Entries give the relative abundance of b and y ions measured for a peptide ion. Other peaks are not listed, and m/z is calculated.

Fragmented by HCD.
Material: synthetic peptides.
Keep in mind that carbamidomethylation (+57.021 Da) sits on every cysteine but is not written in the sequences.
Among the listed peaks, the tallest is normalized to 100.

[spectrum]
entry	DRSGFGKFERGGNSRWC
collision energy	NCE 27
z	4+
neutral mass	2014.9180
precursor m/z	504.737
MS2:
179.048   13 "y1"
416.189   9 "b4"
448.225   4 "b8++"
466.223   9 "y11+++"
485.230   13 "y12+++"
551.273   4 "b15+++"
561.249   17 "y9++"
563.257   13 "b5"
620.279   30 "b6"
634.783   100 "y10++"
698.831   9 "y11++"
727.341   13 "y12++"

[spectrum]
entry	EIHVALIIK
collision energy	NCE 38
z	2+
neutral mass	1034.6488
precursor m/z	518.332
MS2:
147.113   100 "y1"
243.134   2 "b2"
260.197   59 "y2"
373.281   13 "y3"
380.193   83 "b3"
397.268   65 "y7++"
453.810   3 "y8++"
479.261   35 "b4"
486.365   9 "y4"
550.298   78 "b5"
557.402   35 "y5"
656.471   31 "y6"
663.382   63 "b6"
776.466   9 "b7"
793.529   12 "y7"

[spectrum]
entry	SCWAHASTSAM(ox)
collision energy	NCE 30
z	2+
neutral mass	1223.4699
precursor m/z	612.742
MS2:
166.053   100 "y1"
237.090   35 "y2"
248.070   19 "b2"
324.122   9 "y3"
425.170   3 "y4"
434.149   4 "b3"
505.186   5 "b4"
512.202   3 "y5"
583.239   2 "y6"
642.245   11 "b5"
713.282   22 "b6"
720.298   4 "y7"
791.335   6 "y8"
800.314   11 "b7"
901.362   8 "b8"
977.415   12 "y9"
988.394   8 "b9"
1059.431   14 "b10"

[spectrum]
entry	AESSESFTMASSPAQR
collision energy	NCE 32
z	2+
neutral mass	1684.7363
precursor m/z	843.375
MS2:
175.119   26 "y1"
201.087   47 "b2"
288.119   13 "b3"
303.178   3 "y2"
374.215   3 "y3"
375.151   4 "b4"
471.267   56 "y4"
504.194   3 "b5"
558.299   39 "y5"
645.331   71 "y6"
716.369   99 "y7"
847.409   65 "y8"
948.457   100 "y9"
1095.525   44 "y10"
1182.557   57 "y11"
1398.632   3 "y13"
1485.664   9 "y14"